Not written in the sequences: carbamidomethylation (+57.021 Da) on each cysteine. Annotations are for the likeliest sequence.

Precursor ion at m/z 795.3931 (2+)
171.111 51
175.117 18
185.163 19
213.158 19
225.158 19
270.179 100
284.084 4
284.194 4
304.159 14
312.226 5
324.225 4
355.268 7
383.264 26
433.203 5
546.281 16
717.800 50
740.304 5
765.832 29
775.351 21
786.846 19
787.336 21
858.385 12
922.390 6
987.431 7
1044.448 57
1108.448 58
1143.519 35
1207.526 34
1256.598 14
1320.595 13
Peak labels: 175.117 = y1 +R | 304.159 = y2 +E | 433.203 = y3 +E | 546.281 = y4 +L | 775.351 = y7 +GGD | 922.390 = y8 +M[Oxidation] | 1108.448 = y10 +GE | 1207.526 = y11 +V | 1320.595 = y12 +I | 171.111 = b2 +AV | 270.179 = b3 +V | 383.264 = b4 +I | 858.385 = y8-CH4SO | 987.431 = y9-CH4SO | 1044.448 = y10-CH4SO | 1143.519 = y11-CH4SO | 1256.598 = y12-CH4SO | 355.268 = a4 | 185.163 = internal VI-CO | 213.158 = internal VI | 312.226 = internal VVI
Assignment: AVVIVGEM[Oxidation]GGDLEER
Est. probability: 99%
Molecular formula: C66H112N18O25S; Calculated mass: 1588.7767 Da; Mass error: -3.2 ppm; Bond coverage: 10 of 14; Precursor neutral mass: 1588.772 Da

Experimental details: In terms of species, the sample is from Nitrospira marina Nb-295. Sample conditions: strain: Nb-295; material: cells. Protease used: trypsin. The mass spectrometer used for acquisition was Q Exactive.